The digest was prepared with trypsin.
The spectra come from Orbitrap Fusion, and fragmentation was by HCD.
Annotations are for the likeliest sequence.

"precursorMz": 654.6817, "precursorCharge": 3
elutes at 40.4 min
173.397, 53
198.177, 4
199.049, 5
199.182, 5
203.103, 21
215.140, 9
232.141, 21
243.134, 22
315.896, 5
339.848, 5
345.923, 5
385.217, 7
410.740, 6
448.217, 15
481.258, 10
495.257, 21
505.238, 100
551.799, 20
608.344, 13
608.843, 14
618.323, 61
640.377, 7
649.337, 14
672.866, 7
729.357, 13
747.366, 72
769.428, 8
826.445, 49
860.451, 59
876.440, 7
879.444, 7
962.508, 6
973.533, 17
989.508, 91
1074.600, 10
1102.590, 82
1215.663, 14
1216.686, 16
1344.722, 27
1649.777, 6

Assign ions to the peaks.
| m/z | ion |
|---|---|
| 232.14 | y(2) |
| 448.22 | y(4) |
| 505.24 | y(5) |
| 618.32 | y(6) |
| 747.37 | y(7) |
| 860.45 | y(8) |
| 973.53 | y(9) |
| 640.38 | b(6) |
| 769.43 | b(7) |
| 385.22 | b(7)++ |
| 826.45 | b(8) |
| 989.51 | b(9) |
| 495.26 | b(9)++ |
| 1102.59 | b(10) |
| 551.80 | b(10)++ |
| 608.34 | b(11)++ |
| 1344.72 | b(12) |
| 672.87 | b(12)++ |
| 729.36 | y(7)-H2O |
| 1074.60 | a(10) |
| 215.14 | internal-EI-CO |
| 243.13 | internal-EI |
| 608.84 | b(11)++ isotope |

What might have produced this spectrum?
RIGAEIEGYLLELGTDGR, probability 0.99

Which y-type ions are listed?
y2, y4, y5, y6, y7, y8 and y9.

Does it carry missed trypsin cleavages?
Count: 1. Location: after R1.

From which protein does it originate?
DNA integrity scanning protein DisA (disA, A0A0D8FUP1), residues 198 to 215.